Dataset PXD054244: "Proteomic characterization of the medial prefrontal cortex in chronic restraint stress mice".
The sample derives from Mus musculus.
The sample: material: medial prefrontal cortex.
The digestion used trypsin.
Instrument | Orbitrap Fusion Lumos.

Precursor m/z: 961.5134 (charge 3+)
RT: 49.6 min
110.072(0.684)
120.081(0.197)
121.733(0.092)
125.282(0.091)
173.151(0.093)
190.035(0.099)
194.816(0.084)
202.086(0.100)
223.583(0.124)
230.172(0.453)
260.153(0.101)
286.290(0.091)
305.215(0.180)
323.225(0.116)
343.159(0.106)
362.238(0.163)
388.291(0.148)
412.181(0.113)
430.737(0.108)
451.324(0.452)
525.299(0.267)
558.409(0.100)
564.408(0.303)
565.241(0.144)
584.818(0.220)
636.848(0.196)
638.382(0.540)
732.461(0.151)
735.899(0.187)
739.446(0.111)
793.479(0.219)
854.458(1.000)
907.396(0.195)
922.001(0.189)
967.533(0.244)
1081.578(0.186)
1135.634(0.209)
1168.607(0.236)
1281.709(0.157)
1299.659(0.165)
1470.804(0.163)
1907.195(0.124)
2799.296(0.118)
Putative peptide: [+304.2071]-GYLTDLNSMIPTHGGDINDIK[+304.2071] [99%]
Modifications: a TMTpro tag on the N-terminus and a TMTpro tag on K21
Elemental formula: C114[13C]14H206N28[15N]4O40S
Calculated monoisotopic mass: 2881.5141 Da
Mass error: +1.5 ppm
Bond coverage: 14 of 20
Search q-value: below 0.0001
From protein: Pre-mRNA-processing factor 6 (Prpf6, Q91YR7)
Residues: 272-292
Order not fixed by the main ion series: T4-D5, P11-T12, G14-I17, N18-D19
Fragment ions:
- 451.324: y1
- 564.408: y2
- 793.479: y4
- 1135.634: y8
- 636.848: y9²⁺
- 1470.804: y11
- 735.899: y11²⁺
- 362.238: b1
- 525.299: b2
- 638.382: b3
- 854.458: b5
- 967.533: b6
- 1081.578: b7
- 1168.607: b8
- 1299.659: b9
- 343.159: int. DLN
- 565.241: int. PTHGGD
- 110.072: H immonium
- 305.215: whole tag